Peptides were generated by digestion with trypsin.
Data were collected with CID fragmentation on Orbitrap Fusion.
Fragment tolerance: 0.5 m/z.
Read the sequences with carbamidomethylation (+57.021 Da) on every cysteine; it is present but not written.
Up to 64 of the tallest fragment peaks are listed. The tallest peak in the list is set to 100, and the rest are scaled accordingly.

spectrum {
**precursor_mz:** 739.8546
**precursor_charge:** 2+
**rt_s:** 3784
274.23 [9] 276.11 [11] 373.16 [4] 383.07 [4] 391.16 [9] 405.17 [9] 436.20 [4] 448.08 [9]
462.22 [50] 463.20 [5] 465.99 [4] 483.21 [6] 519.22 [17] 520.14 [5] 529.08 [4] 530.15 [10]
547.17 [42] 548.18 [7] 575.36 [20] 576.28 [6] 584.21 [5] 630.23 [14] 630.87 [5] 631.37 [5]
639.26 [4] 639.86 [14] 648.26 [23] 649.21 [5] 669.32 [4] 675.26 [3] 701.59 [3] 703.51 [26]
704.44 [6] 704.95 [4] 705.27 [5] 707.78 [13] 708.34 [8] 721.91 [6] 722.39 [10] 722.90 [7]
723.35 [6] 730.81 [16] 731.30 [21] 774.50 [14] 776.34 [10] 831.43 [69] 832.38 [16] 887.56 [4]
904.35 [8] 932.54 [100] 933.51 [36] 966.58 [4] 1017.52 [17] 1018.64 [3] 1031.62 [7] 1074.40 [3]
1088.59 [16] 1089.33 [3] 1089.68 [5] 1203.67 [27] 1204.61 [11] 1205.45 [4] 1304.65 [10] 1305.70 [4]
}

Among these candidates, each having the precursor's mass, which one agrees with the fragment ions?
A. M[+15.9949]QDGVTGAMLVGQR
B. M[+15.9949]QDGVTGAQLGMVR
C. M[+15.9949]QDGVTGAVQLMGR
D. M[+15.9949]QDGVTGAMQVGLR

Choose B, M[+15.9949]QDGVTGAQLGMVR.

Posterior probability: 99%
Ion assignments:
ion	m/z
y2	274.23
y3	405.17
y4	462.22
y5	575.36
y6	703.51
y7	774.50
y8	831.43
y9	932.54
y10	1031.62
y11	1088.59
y12	1203.67
b2	276.11
b3	391.16
b4	448.08
b5	547.17
b6	648.26
b7	705.27
b8	776.34
b9	904.35
b10	1017.52
b11	1074.40
b13	1304.65
b3-H2O	373.16
b5-NH3	530.15
b6-H2O	630.23
a5	519.22
precursor-H2O++	730.81
y4 isotope	463.20
b5 isotope	548.18
y5 isotope	576.28
b6 isotope	649.21
y6 isotope	704.44
y8 isotope	832.38
y9 isotope	933.51
b10 isotope	1018.64
y12 isotope	1204.61
b13 isotope	1305.70